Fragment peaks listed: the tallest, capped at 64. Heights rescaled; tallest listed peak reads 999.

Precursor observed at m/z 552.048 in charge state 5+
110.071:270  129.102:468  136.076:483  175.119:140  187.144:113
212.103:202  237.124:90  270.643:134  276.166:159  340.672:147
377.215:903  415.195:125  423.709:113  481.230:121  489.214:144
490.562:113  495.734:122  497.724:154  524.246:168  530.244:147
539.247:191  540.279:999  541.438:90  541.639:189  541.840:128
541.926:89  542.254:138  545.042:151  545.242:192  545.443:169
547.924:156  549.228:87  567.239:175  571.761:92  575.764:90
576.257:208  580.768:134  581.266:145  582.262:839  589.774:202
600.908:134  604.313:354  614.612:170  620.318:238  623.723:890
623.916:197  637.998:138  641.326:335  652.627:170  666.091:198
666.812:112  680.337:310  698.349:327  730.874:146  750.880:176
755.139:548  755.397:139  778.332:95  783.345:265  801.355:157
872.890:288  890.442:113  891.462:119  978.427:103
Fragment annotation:
y1 +R 175.119
y2 +T 276.166
y3 +T 377.215
y4 +Y 540.279
y4++ 270.643
y5 +T 641.326
y6 +G 698.349
y7 +C 801.355
b7++ 423.709
b9++ +GS 495.734
b10++ +S 539.247
b11++ +T 589.774
b13++ +PG 666.812
b14+++ +H 490.562
b15+++ +T 524.246
b16+++ +A 547.924
b17++ +C 872.890
b17+++ 582.262
b18+++ +P 614.612
b19++ +N 978.427
b19+++ 652.627
y6-H2O 680.337
y6-H2O++ 340.672
y7-H2O 783.345
y9-H2O++ 497.724
y10-H2O++ 549.228
b7-NH3++ 415.195
b10-H2O++ 530.244
b11-H2O++ 580.768
b11-NH3++ 581.266
internal PN 212.103
H immonium 110.071
Y immonium 136.076
Candidate peptides:
1) LRKCQNCGSSTPGHTACPNCGTYTTR | confident, 99%
Modifications: none
Elemental formula: C109H178N38O38S4
Share of listed intensity explained: 58%
Source protein: Large ribosomal subunit protein bL32 (rpmF, B2UMG0)
Protein positions: 27-52
Precursor neutral mass: 2755.204 Da

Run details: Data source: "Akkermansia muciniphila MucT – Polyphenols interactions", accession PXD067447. Species sampled: Akkermansia muciniphila ATCC BAA-835. Recorded for this sample: strain: MucT (ATCC BAA-835); material: cells; medium: basal medium; treatment: vehicle control; time: 21 h. Enzymatic digestion was performed using trypsin. Fragmentation: HCD; instrument: Orbitrap Exploris 480.